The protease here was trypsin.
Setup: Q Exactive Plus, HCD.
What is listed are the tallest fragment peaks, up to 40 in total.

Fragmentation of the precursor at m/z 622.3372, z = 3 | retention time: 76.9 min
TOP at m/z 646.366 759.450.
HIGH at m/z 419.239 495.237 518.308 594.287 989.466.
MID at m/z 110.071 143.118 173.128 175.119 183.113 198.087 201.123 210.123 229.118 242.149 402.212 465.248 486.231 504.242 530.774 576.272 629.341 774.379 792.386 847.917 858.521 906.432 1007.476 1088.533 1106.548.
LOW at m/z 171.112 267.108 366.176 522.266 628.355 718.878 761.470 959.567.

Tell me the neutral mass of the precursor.
(m/z − 1.00728) × 3 = 1863.990 Da.

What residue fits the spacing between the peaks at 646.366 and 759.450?
A difference of 113.084 is observed; it matches leucine or isoleucine (L/I), residue mass 113.084.

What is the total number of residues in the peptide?
It has 16 residues.

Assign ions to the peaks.
175.119 y1+ +R; 419.239 y3+ +PF; 210.123 y3++; 518.308 y4+ +V; 646.366 y5+ +Q; 759.450 y6+ +L; 858.521 y7+ +V; 959.567 y8+ +T; 229.118 b2+ +EV; 465.248 b4+ +VH; 594.287 b5+ +E; 792.386 b7+ +PT; 906.432 b8+ +N; 1007.476 b9+ +T; 504.242 b9++; 1106.548 b10+ +V; 402.212 y3-NH3+; 629.341 y5-NH3+; 576.272 b5-H2O+; 774.379 b7-H2O+; 989.466 b9-H2O+; 495.237 b9-H2O++; 1088.533 b10-H2O+; 201.123 a2+; 242.149 LQ internal; 267.108 HE internal; 366.176 VHE internal; 110.071 immonium H

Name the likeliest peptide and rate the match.
#1 EVVHEPTNTVLQVPFR [0.99]

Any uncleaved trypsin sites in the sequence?
None.

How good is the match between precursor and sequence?
Calculated m/z 622.3354 implies an error of +2.9 ppm.

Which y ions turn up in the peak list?
y1, y3, y4, y5, y6, y7 and y8.

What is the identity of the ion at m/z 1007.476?
At m/z 1007.476: b9+, corresponding to the first 9 residues (EVVHEPTNT), charge 1+.